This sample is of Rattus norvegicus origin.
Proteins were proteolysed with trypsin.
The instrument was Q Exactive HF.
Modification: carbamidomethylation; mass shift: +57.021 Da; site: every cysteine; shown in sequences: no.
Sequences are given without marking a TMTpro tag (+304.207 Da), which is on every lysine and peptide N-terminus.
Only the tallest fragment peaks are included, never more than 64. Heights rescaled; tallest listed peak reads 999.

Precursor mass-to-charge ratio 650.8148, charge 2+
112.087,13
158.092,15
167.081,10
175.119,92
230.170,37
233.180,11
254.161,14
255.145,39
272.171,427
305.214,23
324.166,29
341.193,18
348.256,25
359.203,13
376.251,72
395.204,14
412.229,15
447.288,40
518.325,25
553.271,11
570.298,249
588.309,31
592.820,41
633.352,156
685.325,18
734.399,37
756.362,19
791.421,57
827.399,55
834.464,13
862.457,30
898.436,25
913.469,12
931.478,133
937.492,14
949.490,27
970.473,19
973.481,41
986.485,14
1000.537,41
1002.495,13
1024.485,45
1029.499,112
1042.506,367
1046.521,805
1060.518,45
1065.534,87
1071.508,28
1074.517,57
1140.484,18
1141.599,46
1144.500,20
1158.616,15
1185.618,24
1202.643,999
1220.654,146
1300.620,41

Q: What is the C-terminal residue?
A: Arginine, symbol R.

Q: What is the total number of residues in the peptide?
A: 10 amino acid residues.

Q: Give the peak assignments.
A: 175.119: y1 | 272.171: y2 | 376.251: b1 | 447.288: b2 | 518.325: b3 | 633.352: b4 | 734.399: b5 | 791.421: b6 | 862.457: b7 | 158.092: y1-17 | 254.161: y2-18 | 255.145: y2-17 | 341.193: y3-98 | 412.229: y4-98 | 570.298: y6-98 | 685.325: y7-98 | 756.362: y8-98 | 827.399: y9-98 | 931.478: b8-98 | 348.256: a1 | 834.464: a7 | 1300.620: parent | 112.087: imm R-17 | 305.214: whole tag

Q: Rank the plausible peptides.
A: AAADTGAS[+79.9663]PR (confident)

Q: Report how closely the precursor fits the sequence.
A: With a calculated m/z of 650.8145, the error comes to +0.4 ppm.

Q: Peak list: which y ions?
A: y1 and y2.

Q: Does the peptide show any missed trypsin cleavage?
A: Missed cleavages: none.

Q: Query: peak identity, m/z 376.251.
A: Identity of m/z 376.251: b1 - the first residue (A), charge 1+.